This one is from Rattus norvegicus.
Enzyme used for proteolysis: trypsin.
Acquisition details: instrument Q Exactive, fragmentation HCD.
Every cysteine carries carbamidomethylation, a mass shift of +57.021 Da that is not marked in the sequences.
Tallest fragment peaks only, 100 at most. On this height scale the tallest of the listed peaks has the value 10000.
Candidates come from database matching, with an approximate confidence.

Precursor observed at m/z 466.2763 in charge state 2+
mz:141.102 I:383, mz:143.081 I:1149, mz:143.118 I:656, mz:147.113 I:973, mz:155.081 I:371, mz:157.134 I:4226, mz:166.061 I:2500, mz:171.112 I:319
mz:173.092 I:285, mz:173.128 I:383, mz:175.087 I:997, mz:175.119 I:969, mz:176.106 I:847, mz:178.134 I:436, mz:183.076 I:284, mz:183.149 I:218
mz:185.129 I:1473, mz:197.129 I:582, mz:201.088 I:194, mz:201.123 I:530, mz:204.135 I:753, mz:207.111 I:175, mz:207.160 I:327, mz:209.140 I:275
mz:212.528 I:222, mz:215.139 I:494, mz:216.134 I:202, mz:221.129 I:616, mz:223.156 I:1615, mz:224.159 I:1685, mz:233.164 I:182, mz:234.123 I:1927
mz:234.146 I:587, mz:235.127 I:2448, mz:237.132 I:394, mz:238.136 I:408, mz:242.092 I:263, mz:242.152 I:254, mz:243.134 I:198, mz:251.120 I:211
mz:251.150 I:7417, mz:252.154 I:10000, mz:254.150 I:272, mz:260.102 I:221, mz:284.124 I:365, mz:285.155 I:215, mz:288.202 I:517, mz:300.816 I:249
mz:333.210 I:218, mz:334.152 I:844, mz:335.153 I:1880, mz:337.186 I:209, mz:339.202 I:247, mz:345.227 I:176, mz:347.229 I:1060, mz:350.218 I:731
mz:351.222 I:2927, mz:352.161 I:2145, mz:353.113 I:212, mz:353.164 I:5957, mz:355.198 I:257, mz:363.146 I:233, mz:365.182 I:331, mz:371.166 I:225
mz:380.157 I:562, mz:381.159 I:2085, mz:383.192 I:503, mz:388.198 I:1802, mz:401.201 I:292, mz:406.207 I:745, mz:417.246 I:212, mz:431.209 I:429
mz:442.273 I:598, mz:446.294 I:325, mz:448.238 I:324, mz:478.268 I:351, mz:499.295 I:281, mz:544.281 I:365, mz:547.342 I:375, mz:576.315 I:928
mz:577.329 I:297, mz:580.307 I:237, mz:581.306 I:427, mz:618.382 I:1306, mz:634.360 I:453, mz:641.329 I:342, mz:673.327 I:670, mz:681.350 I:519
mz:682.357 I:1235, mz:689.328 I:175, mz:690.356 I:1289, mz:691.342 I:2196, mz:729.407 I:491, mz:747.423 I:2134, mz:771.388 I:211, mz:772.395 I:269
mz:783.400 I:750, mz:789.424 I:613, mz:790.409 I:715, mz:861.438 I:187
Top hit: ALEATVLSK
Confidence: 0.90
Modified residues: none | Formula: C41H74N10O14 | Matched intensity: 15% | Bond coverage: 7 of 8 | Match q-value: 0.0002 | Protein match: Gasdermin domain containing 1 (Predicted), isoform CRA_a (Gsdmd, A6HS22) | Protein positions: 396-404 | Organism: Rattus norvegicus | Neutral mass: 930.538 Da
Peak annotations:
y1: 147.113
a2: 157.134
b2: 185.129
y4-17^2: 215.139
y2-18: 216.134
y2: 234.146
y3: 347.229
y4: 446.294
y5: 547.342
y6: 618.382
y7-18: 729.407
y7: 747.423